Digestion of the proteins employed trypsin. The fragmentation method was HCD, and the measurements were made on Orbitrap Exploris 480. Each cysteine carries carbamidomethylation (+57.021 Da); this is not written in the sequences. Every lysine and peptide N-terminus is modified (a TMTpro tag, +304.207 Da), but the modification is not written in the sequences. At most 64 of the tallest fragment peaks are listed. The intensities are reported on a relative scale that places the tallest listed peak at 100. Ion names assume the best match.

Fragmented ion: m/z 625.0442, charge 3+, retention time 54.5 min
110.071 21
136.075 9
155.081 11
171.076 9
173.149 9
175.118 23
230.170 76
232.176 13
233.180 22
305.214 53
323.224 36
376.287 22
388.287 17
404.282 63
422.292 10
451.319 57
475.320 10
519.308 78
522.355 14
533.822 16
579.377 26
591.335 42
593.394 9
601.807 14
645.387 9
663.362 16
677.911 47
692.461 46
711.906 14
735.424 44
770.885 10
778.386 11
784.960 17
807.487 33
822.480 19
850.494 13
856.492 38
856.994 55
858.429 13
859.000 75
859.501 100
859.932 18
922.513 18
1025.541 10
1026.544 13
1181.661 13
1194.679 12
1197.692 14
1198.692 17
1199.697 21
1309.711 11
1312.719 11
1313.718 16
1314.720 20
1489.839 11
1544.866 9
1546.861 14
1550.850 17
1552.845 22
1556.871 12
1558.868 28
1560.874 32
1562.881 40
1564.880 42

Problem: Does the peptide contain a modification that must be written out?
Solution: Yes, this peptide has deamidation on N2.

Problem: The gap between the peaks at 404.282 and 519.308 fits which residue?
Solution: They sit 115.026 apart, and that matches asparagine (N) with deamidation (residue mass 115.027).

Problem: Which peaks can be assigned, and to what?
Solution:
  305.214 whole tag
  376.287 a1
  404.282 b1
  451.319 y1
  519.308 b2
  533.822 b4(2+)
  579.377 y2
  591.335 b5(2+)
  663.362 internal-N[+0.9840]KD
  677.911 y6(2+)
  692.461 y3
  711.906 b7(2+)
  735.424 y7(2+)
  778.386 internal-N[+0.9840]KDD
  807.487 y4
  922.513 y5
  1181.661 b5

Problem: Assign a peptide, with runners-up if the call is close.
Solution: VN[+0.9840]KDDIQK (99%)

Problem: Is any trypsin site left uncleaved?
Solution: Total missed: 1 (after K3).

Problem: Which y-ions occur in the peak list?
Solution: y1, y2, y3, y4, y5, y6 and y7.

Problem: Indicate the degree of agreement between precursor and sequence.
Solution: Since the calculated m/z is 625.0452, the error works out to -1.6 ppm.